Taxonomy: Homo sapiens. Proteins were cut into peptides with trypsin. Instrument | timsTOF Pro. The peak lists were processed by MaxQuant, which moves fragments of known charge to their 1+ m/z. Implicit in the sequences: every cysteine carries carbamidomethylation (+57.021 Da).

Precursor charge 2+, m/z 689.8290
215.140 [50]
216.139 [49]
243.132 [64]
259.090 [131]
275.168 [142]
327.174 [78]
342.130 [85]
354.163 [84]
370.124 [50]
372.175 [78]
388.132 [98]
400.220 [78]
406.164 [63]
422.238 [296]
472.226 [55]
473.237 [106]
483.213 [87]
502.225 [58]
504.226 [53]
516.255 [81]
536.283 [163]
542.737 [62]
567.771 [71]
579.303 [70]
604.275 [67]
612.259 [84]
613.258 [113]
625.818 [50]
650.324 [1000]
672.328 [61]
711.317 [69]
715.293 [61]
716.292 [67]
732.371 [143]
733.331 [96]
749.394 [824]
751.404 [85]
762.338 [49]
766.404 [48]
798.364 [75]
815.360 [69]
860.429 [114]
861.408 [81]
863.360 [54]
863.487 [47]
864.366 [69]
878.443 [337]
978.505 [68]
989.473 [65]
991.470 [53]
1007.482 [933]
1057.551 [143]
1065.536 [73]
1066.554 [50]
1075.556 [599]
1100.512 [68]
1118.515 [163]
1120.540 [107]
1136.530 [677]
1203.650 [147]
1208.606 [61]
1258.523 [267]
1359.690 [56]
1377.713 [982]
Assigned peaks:
- 275.17: y2
- 422.24: y3
- 536.28: y4
- 650.32: y5
- 749.39: y6
- 878.44: y7
- 1007.48: y8
- 1136.53: y9
- 243.13: b2
- 372.18: b3
- 732.37: y6-17
- 860.43: y7-18
- 861.41: y7-17
- 989.47: y8-18
- 1118.52: y9-18
- 354.16: b3-18
- 483.21: b4-18
- 612.26: b5-18
- 711.32: b6-18
- 215.14: a2
- 259.09: internal EE
- 370.12: internal EEE-18
- 388.13: internal EEE
Peptide candidates:
* ELEEEVNNFQK | 99%
Modifications: none
Precursor mass error: +1.6 ppm
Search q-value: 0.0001
Protein's organism: Homo sapiens
Neutral mass: 1377.643 Da